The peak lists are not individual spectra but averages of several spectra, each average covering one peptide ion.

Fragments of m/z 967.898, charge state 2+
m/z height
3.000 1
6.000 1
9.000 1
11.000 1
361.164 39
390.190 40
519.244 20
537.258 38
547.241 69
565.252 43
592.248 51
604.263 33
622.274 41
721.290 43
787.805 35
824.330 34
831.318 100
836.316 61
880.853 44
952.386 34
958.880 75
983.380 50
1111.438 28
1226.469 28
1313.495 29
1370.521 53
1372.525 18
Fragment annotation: 390.19 is y4+, 592.25 is y6+, 721.29 is y7+, 836.32 is y8+, 983.38 is y9+, 1111.44 is y10+, 1226.47 is y11+, 1313.50 is y12+, 1370.52 is y13+, 787.81 is y15++, 831.32 is y16++, 880.85 is y17++, 361.16 is b4+, 565.25 is b6+, 622.27 is b7+, 824.33 is b9+, 952.39 is b10+, 547.24 is b6-H2O+, 604.26 is b7-H2O+, 537.26 is a6+, 958.88 is precursor-H2O++
Peptide call: SSVSGFGSDQFDESDGGEK
Chance of being right: 0.99
Mods: none | Chemical formula: C79H115N21O36 | Explained intensity: 96% | Stretches of unproven order: G5-F6, S14-D15, G16-K19

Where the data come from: The sample comes from Zea mays. Frag. method: CID.